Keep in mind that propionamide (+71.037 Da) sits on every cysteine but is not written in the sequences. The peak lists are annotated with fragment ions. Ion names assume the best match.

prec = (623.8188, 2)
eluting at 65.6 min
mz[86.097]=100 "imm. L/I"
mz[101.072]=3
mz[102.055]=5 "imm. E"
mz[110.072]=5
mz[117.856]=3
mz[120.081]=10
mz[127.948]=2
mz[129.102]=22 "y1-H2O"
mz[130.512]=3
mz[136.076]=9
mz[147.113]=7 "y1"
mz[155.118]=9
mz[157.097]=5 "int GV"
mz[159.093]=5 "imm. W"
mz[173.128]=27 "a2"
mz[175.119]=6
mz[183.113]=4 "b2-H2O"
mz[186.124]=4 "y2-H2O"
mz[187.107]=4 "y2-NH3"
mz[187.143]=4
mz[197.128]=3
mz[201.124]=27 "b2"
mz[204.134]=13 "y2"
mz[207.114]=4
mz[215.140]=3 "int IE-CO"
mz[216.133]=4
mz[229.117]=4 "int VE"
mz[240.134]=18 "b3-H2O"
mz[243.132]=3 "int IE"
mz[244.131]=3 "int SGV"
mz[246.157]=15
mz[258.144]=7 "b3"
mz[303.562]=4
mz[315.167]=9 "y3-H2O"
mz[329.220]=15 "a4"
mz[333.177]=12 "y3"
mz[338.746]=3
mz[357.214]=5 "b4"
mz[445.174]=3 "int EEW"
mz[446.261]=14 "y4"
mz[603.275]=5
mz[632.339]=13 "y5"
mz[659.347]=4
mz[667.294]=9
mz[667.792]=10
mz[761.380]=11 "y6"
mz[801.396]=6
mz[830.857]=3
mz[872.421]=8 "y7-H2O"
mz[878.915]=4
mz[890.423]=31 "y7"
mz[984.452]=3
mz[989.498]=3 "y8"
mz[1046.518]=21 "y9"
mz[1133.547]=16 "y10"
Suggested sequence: LSGVEEWIEGK - confident
Modified residues: none
Monoisotopic mass: 1245.6241 Da
Matched intensity: 76%
Backbone bonds with an ion: 10 of 10
Species: Bos taurus
Precursor neutral mass: 1245.623 Da
Residues whose order the peaks leave open: none

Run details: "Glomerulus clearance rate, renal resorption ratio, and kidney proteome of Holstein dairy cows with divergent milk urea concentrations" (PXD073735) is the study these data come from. The analysed material came from Bos taurus. Proteolytic enzyme: trypsin. Measured on Q Exactive HF.